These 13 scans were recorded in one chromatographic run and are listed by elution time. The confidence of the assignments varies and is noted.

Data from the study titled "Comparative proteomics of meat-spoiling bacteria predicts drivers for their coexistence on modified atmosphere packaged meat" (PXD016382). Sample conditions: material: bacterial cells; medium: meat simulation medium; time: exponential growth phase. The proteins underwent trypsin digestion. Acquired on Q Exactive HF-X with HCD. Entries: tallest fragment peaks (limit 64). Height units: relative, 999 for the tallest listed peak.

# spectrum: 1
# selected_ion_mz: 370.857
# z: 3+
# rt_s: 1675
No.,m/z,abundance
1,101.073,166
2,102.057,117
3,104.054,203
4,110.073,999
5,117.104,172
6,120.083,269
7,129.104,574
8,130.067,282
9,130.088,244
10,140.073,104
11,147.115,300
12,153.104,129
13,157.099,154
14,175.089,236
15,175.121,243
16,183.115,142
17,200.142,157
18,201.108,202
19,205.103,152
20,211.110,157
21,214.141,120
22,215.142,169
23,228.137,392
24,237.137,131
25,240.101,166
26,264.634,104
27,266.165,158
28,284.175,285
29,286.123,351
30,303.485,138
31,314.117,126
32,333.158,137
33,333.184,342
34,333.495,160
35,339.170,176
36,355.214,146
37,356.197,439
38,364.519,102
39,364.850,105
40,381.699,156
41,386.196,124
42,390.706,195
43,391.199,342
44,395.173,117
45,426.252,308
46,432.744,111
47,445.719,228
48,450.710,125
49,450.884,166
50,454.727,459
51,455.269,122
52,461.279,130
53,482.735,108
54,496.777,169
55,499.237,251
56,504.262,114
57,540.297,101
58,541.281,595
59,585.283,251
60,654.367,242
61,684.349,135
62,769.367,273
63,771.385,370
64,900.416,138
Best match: IPMNDEHVR (very high, 99%)
Formula: C46H75N15O15S
Cleavages seen: 5 of 8
Residues whose order the peaks leave open: N4-D5, E6-V8
Ions assigned: 102.057 = immonium E | 104.054 = immonium M | 110.073 = immonium H | 175.121 = y1 | 333.158 = y8^3 | 333.495 = y8^3 isotope | 364.850 = parent-H2O^3 | 450.710 = y7^2 | 499.237 = y8^2 | 540.297 = y4 | 769.367 = y6 | 900.416 = y7

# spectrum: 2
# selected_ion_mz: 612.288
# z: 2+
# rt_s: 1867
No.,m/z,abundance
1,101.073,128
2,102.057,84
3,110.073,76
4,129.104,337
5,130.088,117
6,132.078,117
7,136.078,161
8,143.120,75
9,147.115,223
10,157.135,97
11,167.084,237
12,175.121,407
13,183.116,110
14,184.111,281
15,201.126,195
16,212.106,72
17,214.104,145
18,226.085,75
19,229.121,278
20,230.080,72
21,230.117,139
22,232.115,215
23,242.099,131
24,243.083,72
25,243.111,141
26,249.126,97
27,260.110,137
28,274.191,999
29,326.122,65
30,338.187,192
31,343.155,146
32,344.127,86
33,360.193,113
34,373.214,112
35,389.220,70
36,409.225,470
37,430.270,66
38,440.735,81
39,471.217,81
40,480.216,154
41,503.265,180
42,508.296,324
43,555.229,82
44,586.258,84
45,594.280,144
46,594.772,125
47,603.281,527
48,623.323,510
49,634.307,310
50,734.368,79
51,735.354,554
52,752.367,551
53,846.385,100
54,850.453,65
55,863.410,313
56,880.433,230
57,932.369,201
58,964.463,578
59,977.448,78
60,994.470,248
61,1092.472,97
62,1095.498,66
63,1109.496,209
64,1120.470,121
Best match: QMTQTMNDVR (very high, 99%)
Formula: C47H82N16O18S2
Cleavages seen: 9 of 9
Residues whose order the peaks leave open: none
Ions assigned: 101.073 = a1 | 175.121 = y1 | 212.106 = int. TQ-H2O | 230.080 = int. ND | 230.117 = int. TQ | 232.115 = a2 | 242.099 = b2-H2O | 243.083 = b2-NH3 | 260.110 = b2 | 274.191 = y2 | 389.220 = y3 | 503.265 = y4 | 603.281 = parent-H2O^2 | 634.307 = y5 | 735.354 = y6 | 846.385 = y7-NH3 | 863.410 = y7 | 932.369 = b8-H2O | 964.463 = y8 | 1095.498 = y9

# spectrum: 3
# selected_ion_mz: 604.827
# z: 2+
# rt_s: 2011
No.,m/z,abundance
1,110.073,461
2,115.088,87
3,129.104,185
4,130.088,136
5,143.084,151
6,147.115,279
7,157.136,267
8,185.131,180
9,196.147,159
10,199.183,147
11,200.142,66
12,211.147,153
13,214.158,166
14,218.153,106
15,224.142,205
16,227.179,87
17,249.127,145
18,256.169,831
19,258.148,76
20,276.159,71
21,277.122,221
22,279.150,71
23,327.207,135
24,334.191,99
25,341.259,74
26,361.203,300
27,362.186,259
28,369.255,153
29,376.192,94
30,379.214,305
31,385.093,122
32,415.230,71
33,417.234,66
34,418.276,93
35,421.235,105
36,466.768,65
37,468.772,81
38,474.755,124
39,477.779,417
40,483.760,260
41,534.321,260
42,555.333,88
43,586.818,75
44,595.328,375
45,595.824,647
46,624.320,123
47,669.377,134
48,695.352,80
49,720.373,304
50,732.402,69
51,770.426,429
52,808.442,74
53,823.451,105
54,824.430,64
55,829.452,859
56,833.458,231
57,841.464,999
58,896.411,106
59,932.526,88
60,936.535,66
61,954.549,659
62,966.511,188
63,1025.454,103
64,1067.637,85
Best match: EFVISDSQKR (high, 90%)
Formula: C52H85N15O18
Cleavages seen: 3 of 9
Residues whose order the peaks leave open: E1-F2, S5-R10
Ions assigned: 249.127 = a2 | 277.122 = b2 | 376.192 = b3 | 417.234 = y7^2 | 466.768 = y8^2 | 595.824 = parent-H2O^2 | 720.373 = y6 | 833.458 = y7 | 932.526 = y8
Likely co-fragmented peptide: AAILATNHSLAK (2+, m/z 605.36): 143.084 = b2 | 147.115 = y1 | 218.153 = y2 | 256.169 = b3 | 369.255 = b4 | 555.333 = y5 | 669.377 = y6 | 770.426 = y7 | 841.464 = y8 | 954.549 = y9 | 1067.637 = y10

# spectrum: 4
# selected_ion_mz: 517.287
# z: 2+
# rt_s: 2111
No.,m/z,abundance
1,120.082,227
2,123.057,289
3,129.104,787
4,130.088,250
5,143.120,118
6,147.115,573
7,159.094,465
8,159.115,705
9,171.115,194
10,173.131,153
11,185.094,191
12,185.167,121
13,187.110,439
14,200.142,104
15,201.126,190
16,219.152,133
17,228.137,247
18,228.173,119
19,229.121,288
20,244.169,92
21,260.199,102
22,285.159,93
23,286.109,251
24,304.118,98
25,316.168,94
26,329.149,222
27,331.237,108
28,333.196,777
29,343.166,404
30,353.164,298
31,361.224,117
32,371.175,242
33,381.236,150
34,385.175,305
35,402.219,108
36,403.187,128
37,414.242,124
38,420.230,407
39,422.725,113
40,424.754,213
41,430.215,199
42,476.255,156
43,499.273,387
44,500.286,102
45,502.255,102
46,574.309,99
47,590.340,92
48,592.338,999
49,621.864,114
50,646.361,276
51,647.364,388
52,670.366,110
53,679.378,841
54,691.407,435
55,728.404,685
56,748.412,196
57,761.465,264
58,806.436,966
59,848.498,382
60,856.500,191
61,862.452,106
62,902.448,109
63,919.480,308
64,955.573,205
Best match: GGIDVGSTTVK (high, 90%)
Formula: C43H76N12O17
Cleavages seen: 4 of 10
Residues whose order the peaks leave open: G1-I3, G6-V10
Ions assigned: 129.104 = y1-H2O | 130.088 = y1-NH3 | 147.115 = y1 | 200.142 = a3 | 228.137 = b3 | 228.173 = y2-H2O | 343.166 = b4 | 592.338 = y6 | 691.407 = y7 | 806.436 = y8

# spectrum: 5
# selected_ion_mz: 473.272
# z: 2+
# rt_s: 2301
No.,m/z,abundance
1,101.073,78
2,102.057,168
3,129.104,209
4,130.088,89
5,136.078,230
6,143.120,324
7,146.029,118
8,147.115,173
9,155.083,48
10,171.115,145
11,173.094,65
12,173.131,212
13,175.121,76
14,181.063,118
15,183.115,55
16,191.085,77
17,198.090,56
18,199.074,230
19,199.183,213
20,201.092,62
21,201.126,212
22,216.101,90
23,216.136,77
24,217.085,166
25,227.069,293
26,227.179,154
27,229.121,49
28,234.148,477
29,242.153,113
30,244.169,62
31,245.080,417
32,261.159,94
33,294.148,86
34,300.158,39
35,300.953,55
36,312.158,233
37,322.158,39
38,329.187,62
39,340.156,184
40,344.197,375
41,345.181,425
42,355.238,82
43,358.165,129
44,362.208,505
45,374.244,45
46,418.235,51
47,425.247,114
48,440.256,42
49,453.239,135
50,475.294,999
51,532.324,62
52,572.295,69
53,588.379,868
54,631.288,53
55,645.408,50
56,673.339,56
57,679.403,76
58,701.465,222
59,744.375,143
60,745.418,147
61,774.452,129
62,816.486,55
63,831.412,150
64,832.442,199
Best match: EDILIQSK (very high, 99%)
Formula: C41H72N10O15
Cleavages seen: 7 of 7
Residues whose order the peaks leave open: none
Ions assigned: 101.073 = immonium Q | 102.057 = a1 | 129.104 = y1-H2O | 130.088 = y1-NH3 | 147.115 = y1 | 198.090 = int. QS-H2O | 199.183 = int. IL-CO | 201.126 = int. DI-CO | 216.101 = int. QS | 216.136 = y2-H2O | 217.085 = a2 | 227.069 = b2-H2O | 227.179 = int. IL | 229.121 = int. DI | 234.148 = y2 | 242.153 = int. IQ | 245.080 = b2 | 329.187 = int. IQS | 340.156 = b3-H2O | 344.197 = y3-H2O | 345.181 = y3-NH3 | 355.238 = int. LIQ | 358.165 = b3 | 362.208 = y3 | 453.239 = b4-H2O | 475.294 = y4 | 588.379 = y5 | 701.465 = y6 | 816.486 = y7

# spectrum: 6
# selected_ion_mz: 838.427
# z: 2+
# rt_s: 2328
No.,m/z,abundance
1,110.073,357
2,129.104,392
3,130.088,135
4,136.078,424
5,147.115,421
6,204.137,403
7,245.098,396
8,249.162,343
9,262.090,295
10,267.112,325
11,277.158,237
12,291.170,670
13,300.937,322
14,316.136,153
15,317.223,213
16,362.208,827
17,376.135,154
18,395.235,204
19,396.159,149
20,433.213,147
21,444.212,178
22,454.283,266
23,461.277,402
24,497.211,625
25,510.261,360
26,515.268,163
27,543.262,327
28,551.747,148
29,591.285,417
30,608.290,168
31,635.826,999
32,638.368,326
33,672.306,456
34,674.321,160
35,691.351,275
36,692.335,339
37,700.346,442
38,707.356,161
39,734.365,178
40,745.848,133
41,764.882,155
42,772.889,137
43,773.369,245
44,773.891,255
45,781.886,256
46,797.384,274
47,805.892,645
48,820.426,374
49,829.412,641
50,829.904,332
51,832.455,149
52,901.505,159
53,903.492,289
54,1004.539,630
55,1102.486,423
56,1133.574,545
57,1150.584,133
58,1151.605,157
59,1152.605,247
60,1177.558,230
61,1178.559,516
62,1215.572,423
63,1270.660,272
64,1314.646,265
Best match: LYEHETAEEIVASGK (very high, 99%)
Formula: C73H114N18O27
Cleavages seen: 13 of 14
Residues whose order the peaks leave open: none
Ions assigned: 110.073 = immonium H | 129.104 = y1-H2O | 130.088 = y1-NH3 | 136.078 = immonium Y | 147.115 = y1 | 204.137 = y2 | 249.162 = a2 | 267.112 = int. EH | 277.158 = b2 | 291.170 = y3 | 362.208 = y4 | 396.159 = int. EHE | 461.277 = y5 | 515.268 = a4 | 543.262 = b4 | 551.747 = b9^2 | 608.290 = b10^2 | 635.826 = y12^2 | 672.306 = b5 | 691.351 = y13-H2O^2 | 700.346 = y13^2 | 773.369 = y14-NH3^2 | 781.886 = y14^2 | 829.412 = parent-H2O^2 | 829.904 = parent-NH3^2 | 832.455 = y8 | 903.492 = y9 | 1004.539 = y10 | 1102.486 = b9 | 1133.574 = y11 | 1215.572 = b10 | 1270.660 = y12 | 1314.646 = b11

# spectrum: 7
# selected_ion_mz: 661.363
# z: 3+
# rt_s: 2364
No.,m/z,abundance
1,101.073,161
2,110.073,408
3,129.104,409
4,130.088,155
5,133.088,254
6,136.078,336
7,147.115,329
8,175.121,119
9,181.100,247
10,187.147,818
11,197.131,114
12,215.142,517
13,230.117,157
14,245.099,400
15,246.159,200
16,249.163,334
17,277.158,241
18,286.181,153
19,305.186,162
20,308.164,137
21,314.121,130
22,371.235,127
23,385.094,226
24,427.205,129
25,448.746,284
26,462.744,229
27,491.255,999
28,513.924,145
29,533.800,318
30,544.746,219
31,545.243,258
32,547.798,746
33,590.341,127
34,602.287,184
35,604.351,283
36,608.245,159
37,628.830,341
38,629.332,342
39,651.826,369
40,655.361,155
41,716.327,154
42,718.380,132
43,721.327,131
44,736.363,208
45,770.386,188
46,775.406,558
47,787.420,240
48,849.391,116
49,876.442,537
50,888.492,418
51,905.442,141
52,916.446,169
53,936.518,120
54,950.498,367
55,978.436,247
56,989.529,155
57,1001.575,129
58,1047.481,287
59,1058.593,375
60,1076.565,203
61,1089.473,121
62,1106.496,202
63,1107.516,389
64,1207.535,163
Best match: SPFRPTTHGLILNNEGTK (high, 90%)
Formula: C87H140N26O27
Cleavages seen: 7 of 17
Residues whose order the peaks leave open: S1-T7, L12-E15, G16-T17
Ions assigned: 110.073 = immonium H | 129.104 = y1-H2O | 130.088 = y1-NH3 | 147.115 = y1 | 305.186 = y3 | 462.744 = b8^2 | 491.255 = b9^2 | 547.798 = b10^2 | 655.361 = parent-H2O^3 | 770.386 = b7-NH3 | 775.406 = y7 | 787.420 = b7 | 888.492 = y8 | 1001.575 = y9 | 1058.593 = y10

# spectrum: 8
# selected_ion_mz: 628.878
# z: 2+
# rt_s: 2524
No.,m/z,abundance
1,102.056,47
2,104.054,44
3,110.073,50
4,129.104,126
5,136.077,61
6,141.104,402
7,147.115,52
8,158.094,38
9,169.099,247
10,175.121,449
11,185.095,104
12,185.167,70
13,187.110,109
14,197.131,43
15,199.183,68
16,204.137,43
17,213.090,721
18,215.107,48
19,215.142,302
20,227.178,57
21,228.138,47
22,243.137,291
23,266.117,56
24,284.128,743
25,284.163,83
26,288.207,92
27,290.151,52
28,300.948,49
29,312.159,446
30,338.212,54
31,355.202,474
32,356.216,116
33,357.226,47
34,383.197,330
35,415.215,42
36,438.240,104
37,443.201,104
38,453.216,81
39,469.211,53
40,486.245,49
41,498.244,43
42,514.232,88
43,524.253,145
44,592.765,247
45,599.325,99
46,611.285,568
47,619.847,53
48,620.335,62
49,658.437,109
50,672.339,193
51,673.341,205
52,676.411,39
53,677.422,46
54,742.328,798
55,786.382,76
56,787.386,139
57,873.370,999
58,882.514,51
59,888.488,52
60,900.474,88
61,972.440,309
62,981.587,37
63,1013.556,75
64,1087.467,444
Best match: VLRDDLGIVTR (high, 90%)
Formula: C54H97N17O17
Cleavages seen: 5 of 10
Residues whose order the peaks leave open: V1-R3, L6-I8
Ions assigned: 158.094 = y1-NH3 | 175.121 = y1 | 185.167 = a2 | 357.226 = y3-H2O | 599.325 = b5 | 658.437 = y6 | 882.514 = b8 | 888.488 = y8 | 981.587 = b9
Likely co-fragmented peptide: APDVMMSAYDR (2+, m/z 628.28): 169.099 = b2 | 284.128 = b3 | 290.151 = y2 | 383.197 = b4 | 453.216 = y3 | 524.253 = y4 | 611.285 = y5 | 742.328 = y6 | 873.370 = y7 | 972.440 = y8 | 1087.467 = y9

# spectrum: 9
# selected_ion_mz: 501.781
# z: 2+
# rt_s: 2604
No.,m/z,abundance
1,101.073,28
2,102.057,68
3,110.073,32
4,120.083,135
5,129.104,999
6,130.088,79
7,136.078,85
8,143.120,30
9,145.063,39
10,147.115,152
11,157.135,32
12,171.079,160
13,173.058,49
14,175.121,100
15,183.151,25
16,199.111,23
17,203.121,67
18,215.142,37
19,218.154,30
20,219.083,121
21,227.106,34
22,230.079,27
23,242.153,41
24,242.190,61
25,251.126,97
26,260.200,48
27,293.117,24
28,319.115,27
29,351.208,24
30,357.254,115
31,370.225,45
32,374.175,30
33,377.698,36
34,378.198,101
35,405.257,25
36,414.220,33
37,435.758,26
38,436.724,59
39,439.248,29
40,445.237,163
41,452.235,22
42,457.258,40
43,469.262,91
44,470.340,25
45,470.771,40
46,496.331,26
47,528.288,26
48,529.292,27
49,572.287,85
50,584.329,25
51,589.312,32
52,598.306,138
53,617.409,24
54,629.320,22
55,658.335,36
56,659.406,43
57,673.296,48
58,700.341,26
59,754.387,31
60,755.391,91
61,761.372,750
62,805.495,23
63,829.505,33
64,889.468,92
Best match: IKYEFFR (very high, 98%)
Formula: C50H71N11O11
Cleavages seen: 5 of 6
Residues whose order the peaks leave open: none
Ions assigned: 102.057 = immonium E | 120.083 = immonium F | 136.078 = immonium Y | 175.121 = y1 | 242.190 = b2 | 405.257 = b3 | 436.724 = y6-NH3^2 | 445.237 = y6^2 | 452.235 = y3-NH3 | 469.262 = y3 | 598.306 = y4 | 761.372 = y5 | 889.468 = y6
Likely co-fragmented peptide: RAAASDQSTFLPLK (3+, m/z 502.28): 147.115 = y1 | 260.200 = y2 | 357.254 = y3 | 370.225 = b4 | 457.258 = b5 | 470.340 = y4 | 572.287 = b6 | 617.409 = y5 | 700.341 = b7 | 805.495 = y7

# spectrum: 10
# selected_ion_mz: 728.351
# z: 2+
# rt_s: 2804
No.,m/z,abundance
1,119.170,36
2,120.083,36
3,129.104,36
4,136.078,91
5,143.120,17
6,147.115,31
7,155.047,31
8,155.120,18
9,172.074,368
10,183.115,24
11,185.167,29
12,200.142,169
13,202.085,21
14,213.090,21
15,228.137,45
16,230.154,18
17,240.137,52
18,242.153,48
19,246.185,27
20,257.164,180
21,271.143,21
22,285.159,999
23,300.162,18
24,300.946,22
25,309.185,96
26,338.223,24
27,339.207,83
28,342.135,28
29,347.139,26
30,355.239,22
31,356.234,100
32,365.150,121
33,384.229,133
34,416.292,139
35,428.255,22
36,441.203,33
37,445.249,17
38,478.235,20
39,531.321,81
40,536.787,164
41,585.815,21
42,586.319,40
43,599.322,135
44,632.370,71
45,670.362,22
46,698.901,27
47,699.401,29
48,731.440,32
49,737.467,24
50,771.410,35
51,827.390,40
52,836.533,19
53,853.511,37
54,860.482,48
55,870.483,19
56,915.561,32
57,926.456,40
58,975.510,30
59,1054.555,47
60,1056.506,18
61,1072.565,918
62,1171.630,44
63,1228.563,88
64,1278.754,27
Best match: NIGDFNENYLEK (high, 90%)
Formula: C64H94N16O23
Cleavages seen: 4 of 11
Residues whose order the peaks leave open: N1-I2, F5-E11
Ions assigned: 120.083 = immonium F | 129.104 = y1-H2O | 136.078 = immonium Y | 147.115 = y1 | 200.142 = a2 | 228.137 = b2 | 257.164 = a3 | 285.159 = b3 | 1056.506 = y8 | 1228.563 = y10
Likely co-fragmented peptide: NSYIPTTKPIVVVTAPGPGSGK (3+, m/z 728.42): 202.085 = b2 | 365.150 = b3 | 445.249 = y5 | 478.235 = b4 | 599.322 = y7 | 670.362 = y8 | 771.410 = y9 | 870.483 = y10 | 1278.754 = y14

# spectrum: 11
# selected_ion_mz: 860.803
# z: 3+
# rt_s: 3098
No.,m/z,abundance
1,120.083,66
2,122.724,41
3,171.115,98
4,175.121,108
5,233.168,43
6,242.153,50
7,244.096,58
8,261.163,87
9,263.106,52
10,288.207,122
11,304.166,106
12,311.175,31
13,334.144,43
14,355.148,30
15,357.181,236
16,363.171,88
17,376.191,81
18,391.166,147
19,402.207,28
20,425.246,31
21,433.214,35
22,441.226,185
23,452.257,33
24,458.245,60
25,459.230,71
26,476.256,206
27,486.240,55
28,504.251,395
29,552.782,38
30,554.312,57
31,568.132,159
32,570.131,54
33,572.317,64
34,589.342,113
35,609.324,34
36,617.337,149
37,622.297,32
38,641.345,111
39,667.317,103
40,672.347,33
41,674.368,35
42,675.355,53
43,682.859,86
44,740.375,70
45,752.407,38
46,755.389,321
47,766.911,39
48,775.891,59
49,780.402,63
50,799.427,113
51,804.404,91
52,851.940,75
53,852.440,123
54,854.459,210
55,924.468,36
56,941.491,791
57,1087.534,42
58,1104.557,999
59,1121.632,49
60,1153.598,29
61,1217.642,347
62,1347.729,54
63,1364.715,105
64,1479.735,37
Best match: LAPFGTGNPKPSFLIEHVSGQDIR (low, 60%)
Ions assigned: 120.083 = immonium F | 175.121 = y1 | 288.207 = y2 | 675.355 = y6 | 740.375 = b8-H2O | 799.427 = y14^2 | 854.459 = y15-H2O^2 | 1153.598 = y10
Likely co-fragmented peptide: IGADFLYSVNSLHER (2+, m/z 860.95): 171.115 = b2 | 242.153 = b3 | 304.166 = y2 | 357.181 = b4 | 441.226 = y3 | 504.251 = b5 | 554.312 = y4 | 617.337 = b6 | 641.345 = y5 | 755.389 = y6 | 780.402 = b7 | 941.491 = y8 | 1104.557 = y9 | 1217.642 = y10 | 1364.715 = y11 | 1479.735 = y12

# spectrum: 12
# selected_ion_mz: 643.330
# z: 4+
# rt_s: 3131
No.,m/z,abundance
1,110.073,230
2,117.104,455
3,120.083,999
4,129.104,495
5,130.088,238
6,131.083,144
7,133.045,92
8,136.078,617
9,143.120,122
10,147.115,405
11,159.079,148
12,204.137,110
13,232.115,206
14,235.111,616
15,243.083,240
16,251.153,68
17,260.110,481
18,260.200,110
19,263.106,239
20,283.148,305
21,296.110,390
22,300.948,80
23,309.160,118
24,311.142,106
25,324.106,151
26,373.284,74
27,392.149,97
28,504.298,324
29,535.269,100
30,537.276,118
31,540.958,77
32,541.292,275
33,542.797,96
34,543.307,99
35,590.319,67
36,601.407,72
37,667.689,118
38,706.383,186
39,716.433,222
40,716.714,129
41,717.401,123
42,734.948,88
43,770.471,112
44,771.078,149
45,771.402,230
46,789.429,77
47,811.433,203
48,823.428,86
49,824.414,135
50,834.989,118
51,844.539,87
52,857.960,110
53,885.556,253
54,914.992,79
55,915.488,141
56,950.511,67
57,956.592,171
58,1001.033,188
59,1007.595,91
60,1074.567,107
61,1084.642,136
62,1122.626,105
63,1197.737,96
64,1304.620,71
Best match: VC(cam)YFTANHIDNIDYKDVELLK (very high, 99%)
Formula: C116H176N28O36S
Cleavages seen: 15 of 20
Residues whose order the peaks leave open: I9-I12, Y14-K15, V17-E18
Ions assigned: 110.073 = immonium H | 120.083 = immonium F | 129.104 = y1-H2O | 130.088 = y1-NH3 | 133.045 = immonium C(cam) | 136.078 = immonium Y | 147.115 = y1 | 232.115 = a2 | 260.110 = b2 | 260.200 = y2 | 373.284 = y3 | 504.298 = y8^2 | 601.407 = y5 | 667.689 = y17^3 | 716.433 = y6 | 716.714 = y18^3 | 771.078 = y19^3 | 789.429 = y13^2 | 824.414 = y20^3 | 857.960 = y14^2 | 914.992 = y15^2 | 915.488 = y15^2 isotope | 950.511 = y16^2 | 1001.033 = y17^2 | 1007.595 = y8 | 1074.567 = y18^2 | 1122.626 = y9

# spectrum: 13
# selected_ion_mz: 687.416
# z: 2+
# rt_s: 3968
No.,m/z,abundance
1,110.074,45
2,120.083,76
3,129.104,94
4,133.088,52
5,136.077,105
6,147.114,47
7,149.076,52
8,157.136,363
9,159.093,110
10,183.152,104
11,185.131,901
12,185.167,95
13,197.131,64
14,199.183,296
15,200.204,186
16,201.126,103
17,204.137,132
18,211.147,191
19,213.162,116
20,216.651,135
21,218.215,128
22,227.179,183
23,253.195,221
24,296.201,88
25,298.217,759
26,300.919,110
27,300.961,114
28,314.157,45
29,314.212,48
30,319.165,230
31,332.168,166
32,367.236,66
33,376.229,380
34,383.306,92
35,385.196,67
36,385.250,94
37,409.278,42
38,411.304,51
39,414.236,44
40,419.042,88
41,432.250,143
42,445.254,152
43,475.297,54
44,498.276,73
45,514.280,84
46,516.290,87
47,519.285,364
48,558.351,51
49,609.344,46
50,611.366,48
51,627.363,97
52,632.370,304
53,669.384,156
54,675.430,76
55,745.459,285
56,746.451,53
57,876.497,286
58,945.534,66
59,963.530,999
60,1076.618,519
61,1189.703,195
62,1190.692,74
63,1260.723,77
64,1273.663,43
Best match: IAIISMIISIDGK (very high, 99%)
Formula: C62H112N14O18S
Cleavages seen: 11 of 12
Residues whose order the peaks leave open: I1-A2
Ions assigned: 129.104 = y1-H2O | 147.114 = y1 | 157.136 = a2 | 185.131 = b2 | 199.183 = int. II-CO | 201.126 = int. IS | 204.137 = y2 | 227.179 = int. II | 296.201 = int. IIS-H2O | 298.217 = b3 | 314.157 = int. ISM-H2O | 314.212 = int. IIS | 319.165 = y3 | 332.168 = int. ISM | 383.306 = a4 | 385.250 = int. AIIS | 411.304 = b4 | 414.236 = y4-H2O | 432.250 = y4 | 445.254 = int. IISM | 519.285 = y5 | 611.366 = b6-H2O | 632.370 = y6 | 745.459 = y7 | 876.497 = y8 | 963.530 = y9 | 1076.618 = y10 | 1189.703 = y11